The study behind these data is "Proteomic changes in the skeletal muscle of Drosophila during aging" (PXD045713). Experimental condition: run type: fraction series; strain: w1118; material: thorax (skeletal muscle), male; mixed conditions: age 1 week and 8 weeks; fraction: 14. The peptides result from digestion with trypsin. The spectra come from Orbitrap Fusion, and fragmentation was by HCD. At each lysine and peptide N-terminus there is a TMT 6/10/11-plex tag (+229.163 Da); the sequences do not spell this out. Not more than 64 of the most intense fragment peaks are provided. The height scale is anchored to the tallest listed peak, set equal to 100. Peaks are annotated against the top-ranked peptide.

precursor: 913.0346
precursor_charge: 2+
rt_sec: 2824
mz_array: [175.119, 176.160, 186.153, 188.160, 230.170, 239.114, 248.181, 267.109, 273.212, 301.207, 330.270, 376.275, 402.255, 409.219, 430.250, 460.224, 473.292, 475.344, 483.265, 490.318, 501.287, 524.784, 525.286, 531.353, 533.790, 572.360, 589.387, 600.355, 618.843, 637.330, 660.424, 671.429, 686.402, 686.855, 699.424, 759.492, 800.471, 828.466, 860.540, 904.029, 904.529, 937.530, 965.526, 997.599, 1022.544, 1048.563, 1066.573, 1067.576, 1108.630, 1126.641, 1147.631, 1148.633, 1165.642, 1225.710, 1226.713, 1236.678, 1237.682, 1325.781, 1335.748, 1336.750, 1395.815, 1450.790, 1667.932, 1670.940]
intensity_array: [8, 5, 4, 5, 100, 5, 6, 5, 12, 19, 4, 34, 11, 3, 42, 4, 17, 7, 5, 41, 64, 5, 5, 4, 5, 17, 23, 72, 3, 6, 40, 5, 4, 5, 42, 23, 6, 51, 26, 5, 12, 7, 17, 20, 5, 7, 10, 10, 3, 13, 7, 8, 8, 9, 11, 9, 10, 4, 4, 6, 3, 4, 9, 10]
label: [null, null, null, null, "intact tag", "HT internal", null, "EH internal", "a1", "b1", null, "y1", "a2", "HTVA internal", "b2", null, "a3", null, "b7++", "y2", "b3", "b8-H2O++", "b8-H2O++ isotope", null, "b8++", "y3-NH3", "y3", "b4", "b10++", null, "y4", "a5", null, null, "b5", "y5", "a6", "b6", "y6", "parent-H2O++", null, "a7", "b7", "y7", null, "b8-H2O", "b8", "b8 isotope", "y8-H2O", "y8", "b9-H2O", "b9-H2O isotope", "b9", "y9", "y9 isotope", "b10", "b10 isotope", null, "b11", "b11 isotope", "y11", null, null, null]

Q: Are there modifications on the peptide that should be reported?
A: No.

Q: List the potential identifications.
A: AEAVVEHTVAVNK
Assignment confidence: 99%

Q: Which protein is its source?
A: Protein kinase C (Pkc98E, P13678), residues 140 to 152.

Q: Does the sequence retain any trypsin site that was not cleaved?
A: Zero.